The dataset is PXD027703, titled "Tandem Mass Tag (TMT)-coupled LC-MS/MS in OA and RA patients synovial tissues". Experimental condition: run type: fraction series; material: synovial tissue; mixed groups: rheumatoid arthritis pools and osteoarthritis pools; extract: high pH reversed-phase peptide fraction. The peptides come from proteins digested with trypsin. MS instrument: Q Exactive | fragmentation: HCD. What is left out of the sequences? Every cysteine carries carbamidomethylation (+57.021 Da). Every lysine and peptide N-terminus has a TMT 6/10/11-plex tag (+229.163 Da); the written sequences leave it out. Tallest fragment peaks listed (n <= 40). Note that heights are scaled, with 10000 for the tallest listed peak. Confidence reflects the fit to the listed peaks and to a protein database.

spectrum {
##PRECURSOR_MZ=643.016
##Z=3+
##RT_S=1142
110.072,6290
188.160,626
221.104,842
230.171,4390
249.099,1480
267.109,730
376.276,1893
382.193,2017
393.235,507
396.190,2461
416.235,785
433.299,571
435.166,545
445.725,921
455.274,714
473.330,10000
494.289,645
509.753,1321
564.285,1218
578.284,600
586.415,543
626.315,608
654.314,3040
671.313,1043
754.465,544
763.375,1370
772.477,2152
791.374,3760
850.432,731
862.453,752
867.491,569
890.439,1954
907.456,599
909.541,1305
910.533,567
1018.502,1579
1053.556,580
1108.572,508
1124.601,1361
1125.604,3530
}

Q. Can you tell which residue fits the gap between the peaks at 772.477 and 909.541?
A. The gap amounts to 137.064; the matching residue is histidine (H) at residue mass 137.059.

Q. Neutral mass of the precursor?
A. In daltons, 1926.026, from (m/z − 1.00728) × 3.

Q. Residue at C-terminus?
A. Lysine (K)

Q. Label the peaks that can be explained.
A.
- 376.276: y1 +K
- 473.330: y2 +P
- 586.415: y3 +L
- 772.477: y5 +EG
- 909.541: y6 +H
- 455.274: y6^2
- 393.235: b1 +Y
- 654.314: b3 +TC
- 791.374: b4 +H
- 396.190: b4^2
- 890.439: b5 +V
- 445.725: b5^2
- 1018.502: b6 +Q
- 509.753: b6^2
- 578.284: b7^2 +H
- 671.313: b9^2 +EG
- 754.465: y5-H2O
- 626.315: a3
- 763.375: a4
- 862.453: a5
- 249.099: HE-H2O internal
- 267.109: HE internal
- 110.072: Imm-H
- 230.171: cleaved tag

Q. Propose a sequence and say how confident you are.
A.
- YTCHVQHEGLPK (high, 99%)